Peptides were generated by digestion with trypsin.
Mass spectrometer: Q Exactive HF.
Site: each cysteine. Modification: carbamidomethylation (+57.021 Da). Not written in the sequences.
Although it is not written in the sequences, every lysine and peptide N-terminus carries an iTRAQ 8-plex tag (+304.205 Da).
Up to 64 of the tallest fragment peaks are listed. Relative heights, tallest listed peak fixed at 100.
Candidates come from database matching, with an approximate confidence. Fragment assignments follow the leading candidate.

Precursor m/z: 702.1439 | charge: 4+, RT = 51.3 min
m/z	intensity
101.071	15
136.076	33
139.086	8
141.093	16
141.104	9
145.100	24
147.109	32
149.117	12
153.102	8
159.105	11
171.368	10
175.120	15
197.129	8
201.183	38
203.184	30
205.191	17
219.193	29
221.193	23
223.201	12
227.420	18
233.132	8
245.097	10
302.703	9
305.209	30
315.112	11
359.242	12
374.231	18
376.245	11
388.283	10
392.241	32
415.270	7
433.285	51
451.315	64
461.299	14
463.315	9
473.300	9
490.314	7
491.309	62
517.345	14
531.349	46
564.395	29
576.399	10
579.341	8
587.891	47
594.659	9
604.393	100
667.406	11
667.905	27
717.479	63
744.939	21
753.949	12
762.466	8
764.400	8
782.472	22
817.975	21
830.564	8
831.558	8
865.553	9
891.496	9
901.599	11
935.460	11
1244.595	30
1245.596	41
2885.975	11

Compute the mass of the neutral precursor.
2804.546 Da, found by subtracting 1.00728 from the m/z and multiplying the difference by 4.

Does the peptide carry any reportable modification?
Yes; oxidation on M11.

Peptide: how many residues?
Residue count: 17.

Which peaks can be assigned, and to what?
Q immonium (101.07); whole tag (305.21); b1 (376.25); b3++ (433.29); y1 (451.32); b4-NH3++ (473.30); b5++ (531.35); y2 (564.40); b6++ (587.89); b7++ (667.91); b9-H2O++ (744.94); b9++ (753.95); y4 (782.47); b10++ (817.98); b11++ (891.50)

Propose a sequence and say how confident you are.
AGKPVICATQM[Oxidation]LESMIK, very strong

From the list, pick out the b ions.
b1, b3, b5, b6, b7, b9, b10 and b11.

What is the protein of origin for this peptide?
Pyruvate kinase (PKM, A0A452ET82), residues 320 to 336.

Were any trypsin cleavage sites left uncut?
No.